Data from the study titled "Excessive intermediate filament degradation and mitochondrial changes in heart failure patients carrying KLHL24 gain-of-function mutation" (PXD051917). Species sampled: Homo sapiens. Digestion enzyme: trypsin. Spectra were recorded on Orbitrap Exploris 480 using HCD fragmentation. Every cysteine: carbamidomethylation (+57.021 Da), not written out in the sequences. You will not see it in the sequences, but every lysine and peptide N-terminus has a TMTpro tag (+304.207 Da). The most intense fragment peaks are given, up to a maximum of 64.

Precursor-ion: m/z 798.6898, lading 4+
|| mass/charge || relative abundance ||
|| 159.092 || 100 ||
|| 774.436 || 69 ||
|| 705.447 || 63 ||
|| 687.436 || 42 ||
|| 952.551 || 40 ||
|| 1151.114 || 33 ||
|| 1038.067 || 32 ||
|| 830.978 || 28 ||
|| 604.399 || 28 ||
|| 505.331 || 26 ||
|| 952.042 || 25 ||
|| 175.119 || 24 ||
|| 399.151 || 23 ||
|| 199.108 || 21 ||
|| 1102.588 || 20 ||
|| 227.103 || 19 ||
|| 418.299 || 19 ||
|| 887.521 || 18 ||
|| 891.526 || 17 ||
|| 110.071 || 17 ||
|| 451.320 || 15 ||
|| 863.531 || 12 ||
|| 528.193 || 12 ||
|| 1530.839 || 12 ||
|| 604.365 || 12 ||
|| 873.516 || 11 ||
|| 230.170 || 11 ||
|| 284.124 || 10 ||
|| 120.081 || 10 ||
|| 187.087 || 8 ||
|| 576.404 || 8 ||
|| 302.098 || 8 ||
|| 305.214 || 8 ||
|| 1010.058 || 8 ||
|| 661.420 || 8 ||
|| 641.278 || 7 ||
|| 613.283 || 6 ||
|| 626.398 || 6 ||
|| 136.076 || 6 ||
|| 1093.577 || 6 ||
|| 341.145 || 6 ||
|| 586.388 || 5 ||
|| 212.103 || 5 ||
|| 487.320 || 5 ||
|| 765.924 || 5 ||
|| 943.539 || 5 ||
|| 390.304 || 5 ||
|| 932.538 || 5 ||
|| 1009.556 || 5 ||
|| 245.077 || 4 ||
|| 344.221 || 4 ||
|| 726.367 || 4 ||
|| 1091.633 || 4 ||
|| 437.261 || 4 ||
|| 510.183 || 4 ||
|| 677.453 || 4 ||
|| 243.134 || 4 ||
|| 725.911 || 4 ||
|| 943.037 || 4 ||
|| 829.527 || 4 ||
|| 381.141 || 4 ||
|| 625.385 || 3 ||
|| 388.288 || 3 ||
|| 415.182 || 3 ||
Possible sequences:
1) LSVTWPEGDELLPNEVRPAGTPIGALR (secure)
Modified residues: only the fixed ones
Molecular formula: C137[13C]7H232N36[15N]2O43
Calculated mass: 3190.7311 Da
Precursor error: -0.3 ppm
Explained intensity: 88%
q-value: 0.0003
Source protein: Structural maintenance of chromosomes flexible hinge domain-containing protein 1 (SMCHD1, A6NHR9)
Observed mass: 3190.730 Da
Marked peaks: y1 at 175.119, y6 at 626.398, y10 at 952.551, y12(2+) at 604.365, y14(2+) at 725.911, y15(2+) at 774.436, y16(2+) at 830.978, y17(2+) at 887.521, y18(2+) at 952.042, y19(2+) at 1009.556, y20(2+) at 1038.067, y21(2+) at 1102.588, y22(2+) at 1151.114, b1 at 418.299, b2 at 505.331, b3 at 604.399, b4 at 705.447, b5 at 891.526, y11-17 at 1091.633, y15-17 at 1530.839, y15-17(2+) at 765.924, y18-18(2+) at 943.037, y21-18(2+) at 1093.577, b2-18 at 487.320, b3-18 at 586.388, b4-18 at 687.436, b5-18 at 873.516, a1 at 390.304, a3 at 576.404, a4 at 677.453, a5 at 863.531, internal TP at 199.108, internal PN at 212.103, internal PE at 227.103, internal EL at 243.134, internal DE at 245.077, internal PEG at 284.124, internal EGD at 302.098, internal PNE at 341.145, internal PEGD at 399.151, internal GDEL at 415.182, internal PEGDE at 528.193, internal PEGDEL at 641.278, immonium W at 159.092, intact tag at 305.214, y18-18(2+) M+1 at 943.539, y19(2+) M+1 at 1010.058